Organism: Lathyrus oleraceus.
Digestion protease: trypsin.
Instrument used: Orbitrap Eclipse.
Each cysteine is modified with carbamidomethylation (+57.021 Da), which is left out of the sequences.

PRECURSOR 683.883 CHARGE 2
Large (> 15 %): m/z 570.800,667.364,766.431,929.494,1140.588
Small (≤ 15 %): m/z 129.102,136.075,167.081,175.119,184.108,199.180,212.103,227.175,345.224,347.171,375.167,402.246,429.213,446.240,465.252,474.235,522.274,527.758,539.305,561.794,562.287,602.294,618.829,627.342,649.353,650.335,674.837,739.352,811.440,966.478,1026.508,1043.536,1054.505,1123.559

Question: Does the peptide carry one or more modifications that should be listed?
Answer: Modifications to report: none.

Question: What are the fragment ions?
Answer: 175.119 y1 +R | 345.224 y3 +GL | 402.246 y4 +G | 539.305 y5 +H | 667.364 y6 +Q | 766.431 y7 +V | 929.494 y8 +Y | 465.252 y8^2 | 1043.536 y9 +N | 522.274 y9^2 | 1140.588 y10 +P | 570.800 y10^2 | 627.342 y11^2 +L | 227.175 b2 +IL | 650.335 y6-17 | 1026.508 y9-17 | 1123.559 y10-17 | 562.287 y10-17^2 | 618.829 y11-17^2 | 811.440 b7-17 | 199.180 a2 | 184.108 int. PN-28 | 212.103 int. PN | 375.167 int. PNY | 474.235 int. PNYV | 602.294 int. PNYVQ | 739.352 int. PNYVQH | 136.075 imm(Y)

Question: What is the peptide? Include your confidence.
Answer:
1) ILPNYVQHGGLR: confident

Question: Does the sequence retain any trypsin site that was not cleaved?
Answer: None.